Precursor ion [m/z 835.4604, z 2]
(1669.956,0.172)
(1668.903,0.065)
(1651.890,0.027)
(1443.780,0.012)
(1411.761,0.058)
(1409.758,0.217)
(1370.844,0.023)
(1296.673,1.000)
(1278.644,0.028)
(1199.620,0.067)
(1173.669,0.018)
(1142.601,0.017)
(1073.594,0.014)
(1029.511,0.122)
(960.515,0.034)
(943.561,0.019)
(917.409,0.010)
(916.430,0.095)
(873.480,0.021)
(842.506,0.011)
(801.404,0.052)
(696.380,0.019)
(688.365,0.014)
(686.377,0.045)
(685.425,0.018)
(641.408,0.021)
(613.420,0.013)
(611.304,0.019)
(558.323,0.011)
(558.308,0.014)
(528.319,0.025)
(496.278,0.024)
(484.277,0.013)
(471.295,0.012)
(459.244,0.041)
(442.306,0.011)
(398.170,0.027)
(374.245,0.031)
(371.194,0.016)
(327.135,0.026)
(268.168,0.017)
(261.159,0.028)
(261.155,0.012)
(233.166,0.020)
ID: FLLPGIIDDQVHFR
How sure: almost certain
Modified residues: none; Monoisotopic mass: 1668.8988 Da; Precursor mass error: +4.5 ppm; Explained intensity: 73%; Bond coverage: 9 of 13; Measured neutral mass: 1668.906 Da
Interpreted peaks: a2 (233.166); b2 (261.159); int(LPG) (268.168); b3 (374.245); y3 (459.244); b4 (471.295); int(PGIID) (496.278); b5 (528.319); int(PGIIDD) (611.304); b6 (641.408); y5 (686.377); y12-H2O++ (696.380); y6 (801.404); y7 (916.430); y8 (1029.511); y9 (1142.601); y10 (1199.620); y11 (1296.673); y12 (1409.758)

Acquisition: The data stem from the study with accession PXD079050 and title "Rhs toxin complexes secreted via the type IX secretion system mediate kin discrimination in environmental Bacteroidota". Sample origin: Chryseobacterium nematophagum. Sample details: material: culture supernatant (secreted proteins); time: overnight culture; extract: TCA precipitation. The protein sample was treated with trypsin for digestion. Mass spectrometer: timsTOF HT.